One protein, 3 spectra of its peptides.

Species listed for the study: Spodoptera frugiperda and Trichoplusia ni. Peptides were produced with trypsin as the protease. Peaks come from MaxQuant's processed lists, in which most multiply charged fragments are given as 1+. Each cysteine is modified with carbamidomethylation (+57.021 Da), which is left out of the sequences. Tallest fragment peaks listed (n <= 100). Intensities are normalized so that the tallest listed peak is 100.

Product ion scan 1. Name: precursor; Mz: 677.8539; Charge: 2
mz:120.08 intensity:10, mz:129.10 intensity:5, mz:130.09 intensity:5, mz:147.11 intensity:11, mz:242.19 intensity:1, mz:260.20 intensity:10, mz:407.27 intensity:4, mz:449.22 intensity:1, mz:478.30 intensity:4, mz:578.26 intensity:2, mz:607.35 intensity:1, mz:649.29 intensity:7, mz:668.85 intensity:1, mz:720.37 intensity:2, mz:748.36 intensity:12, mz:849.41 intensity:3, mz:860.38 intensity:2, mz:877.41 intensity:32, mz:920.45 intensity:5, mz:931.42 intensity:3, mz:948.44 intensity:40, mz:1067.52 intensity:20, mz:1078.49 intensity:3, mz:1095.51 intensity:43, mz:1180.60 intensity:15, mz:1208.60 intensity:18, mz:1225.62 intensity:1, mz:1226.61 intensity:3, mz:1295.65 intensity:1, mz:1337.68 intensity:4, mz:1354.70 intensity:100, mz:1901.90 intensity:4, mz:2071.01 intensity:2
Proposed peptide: RYEEAVEAFLK (99%)
Assigned peaks:
| m/z | ion |
|---|---|
| 120.08 | immonium F |
| 129.10 | y1-H2O+ |
| 130.09 | y1-NH3+ |
| 147.11 | y1+ |
| 242.19 | y2-H2O+ |
| 260.20 | y2+ |
| 407.27 | y3+ |
| 449.22 | b3+ |
| 478.30 | y4+ |
| 578.26 | b4+ |
| 607.35 | y5+ |
| 649.29 | b5+ |
| 668.85 | parent-H2O++ |
| 720.37 | a6+ |
| 748.36 | b6+ |
| 849.41 | a7+ |
| 860.38 | b7-NH3+ |
| 877.41 | b7+ |
| 920.45 | a8+ |
| 931.42 | b8-NH3+ |
| 948.44 | b8+ |
| 1067.52 | a9+ |
| 1078.49 | b9-NH3+ |
| 1095.51 | b9+ |
| 1180.60 | a10+ |
| 1208.60 | b10+ |
| 1354.70 | parent+ |

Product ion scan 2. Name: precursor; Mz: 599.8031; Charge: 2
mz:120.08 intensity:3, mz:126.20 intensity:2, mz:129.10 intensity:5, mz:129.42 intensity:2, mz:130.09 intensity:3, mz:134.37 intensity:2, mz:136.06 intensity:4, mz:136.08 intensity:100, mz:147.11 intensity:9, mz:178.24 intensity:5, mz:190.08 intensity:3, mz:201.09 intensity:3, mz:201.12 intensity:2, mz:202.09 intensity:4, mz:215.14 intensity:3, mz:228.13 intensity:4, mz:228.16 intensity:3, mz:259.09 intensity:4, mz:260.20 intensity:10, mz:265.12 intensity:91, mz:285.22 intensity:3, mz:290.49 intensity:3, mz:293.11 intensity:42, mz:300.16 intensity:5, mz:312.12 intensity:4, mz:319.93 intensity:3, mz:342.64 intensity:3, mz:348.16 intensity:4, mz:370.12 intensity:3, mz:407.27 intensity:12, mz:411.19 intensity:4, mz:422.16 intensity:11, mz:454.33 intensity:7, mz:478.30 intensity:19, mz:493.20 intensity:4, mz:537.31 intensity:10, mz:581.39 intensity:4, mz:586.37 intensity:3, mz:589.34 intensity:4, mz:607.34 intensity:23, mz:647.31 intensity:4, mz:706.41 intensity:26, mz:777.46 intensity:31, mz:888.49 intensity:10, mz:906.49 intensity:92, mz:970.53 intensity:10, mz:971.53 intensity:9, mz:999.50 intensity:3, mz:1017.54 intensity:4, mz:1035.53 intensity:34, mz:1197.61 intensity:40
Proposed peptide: YEEAVEAFLK (99%)
Assigned peaks:
| m/z | ion |
|---|---|
| 120.08 | immonium F |
| 129.10 | y1-H2O+ |
| 130.09 | y1-NH3+ |
| 136.08 | immonium Y |
| 147.11 | y1+ |
| 201.09 | int. EA |
| 259.09 | int. EE |
| 260.20 | y2+ |
| 265.12 | a2+ |
| 293.11 | b2+ |
| 300.16 | int. EAV |
| 348.16 | int. EAF |
| 407.27 | y3+ |
| 422.16 | b3+ |
| 478.30 | y4+ |
| 493.20 | b4+ |
| 589.34 | y5-H2O+ |
| 607.34 | y5+ |
| 706.41 | y6+ |
| 777.46 | y7+ |
| 888.49 | y8-H2O+ |
| 906.49 | y8+ |
| 1035.53 | y9+ |

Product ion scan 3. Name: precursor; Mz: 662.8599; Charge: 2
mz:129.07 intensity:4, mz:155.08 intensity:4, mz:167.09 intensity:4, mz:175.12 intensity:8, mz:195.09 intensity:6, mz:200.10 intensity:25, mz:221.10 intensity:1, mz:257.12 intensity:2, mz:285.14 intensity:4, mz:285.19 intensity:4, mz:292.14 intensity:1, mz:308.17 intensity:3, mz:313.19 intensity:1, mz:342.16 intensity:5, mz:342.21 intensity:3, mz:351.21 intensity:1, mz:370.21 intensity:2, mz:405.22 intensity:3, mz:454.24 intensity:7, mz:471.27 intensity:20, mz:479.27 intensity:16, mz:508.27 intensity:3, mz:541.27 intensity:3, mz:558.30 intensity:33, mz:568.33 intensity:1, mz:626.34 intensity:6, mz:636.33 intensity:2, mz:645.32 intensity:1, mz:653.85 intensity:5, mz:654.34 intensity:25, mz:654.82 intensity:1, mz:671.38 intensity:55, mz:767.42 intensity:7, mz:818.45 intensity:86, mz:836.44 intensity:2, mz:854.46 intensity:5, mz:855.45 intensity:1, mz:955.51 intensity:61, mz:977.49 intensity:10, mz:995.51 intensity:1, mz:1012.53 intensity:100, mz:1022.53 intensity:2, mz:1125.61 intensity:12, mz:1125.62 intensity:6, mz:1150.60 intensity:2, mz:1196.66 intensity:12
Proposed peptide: GAALGHFLSPAQR (99%)
Assigned peaks:
| m/z | ion |
|---|---|
| 129.07 | b2+ |
| 167.09 | int. GH-CO |
| 175.12 | y1+ |
| 195.09 | int. GH |
| 200.10 | b3+ |
| 285.14 | int. HF |
| 285.19 | a4+ |
| 308.17 | int. LGH |
| 313.19 | b4+ |
| 342.16 | int. GHF |
| 342.21 | a5+ |
| 370.21 | b5+ |
| 454.24 | y4-NH3+ |
| 471.27 | y4+ |
| 541.27 | y5-NH3+ |
| 558.30 | y5+ |
| 626.34 | a7+ |
| 636.33 | b7-H2O+ |
| 653.85 | parent-H2O++ |
| 654.34 | b7+ |
| 671.38 | y6+ |
| 767.42 | b8+ |
| 818.45 | y7+ |
| 836.44 | b9-H2O+ |
| 955.51 | y8+ |
| 995.51 | y9-NH3+ |
| 1012.53 | y9+ |
| 1022.53 | b11+ |
| 1125.61 | y10+ |
| 1150.60 | b12+ |
| 1196.66 | y11+ |

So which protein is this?
Aspartyl/asparaginyl beta-hydroxylase isoform X1 (LOC113496816, A0A7E5VUF0, Trichoplusia ni).

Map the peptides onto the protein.
RYEEAVEAFLK (831-841), YEEAVEAFLK (832-841), GAALGHFLSPAQR (879-891).

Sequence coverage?
Coverage: 24 of 1082 residues, 2%.